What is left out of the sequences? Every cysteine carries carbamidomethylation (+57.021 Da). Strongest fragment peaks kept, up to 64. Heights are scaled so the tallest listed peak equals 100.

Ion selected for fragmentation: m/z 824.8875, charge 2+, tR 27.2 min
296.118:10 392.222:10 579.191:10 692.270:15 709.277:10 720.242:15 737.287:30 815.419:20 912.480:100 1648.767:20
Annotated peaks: y9 (815.419), y10 +P (912.480), b6 (737.287), precursor (1648.767)
Best match: YCGENIPPPGATTGSK (confidence 0.60)
Observed mass: 1647.760 Da

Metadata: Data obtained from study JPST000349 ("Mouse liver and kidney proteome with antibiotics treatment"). Biological source: Mus musculus. Experimental condition: material: kidney. The protease used was trypsin. Instrument: TripleTOF 5600.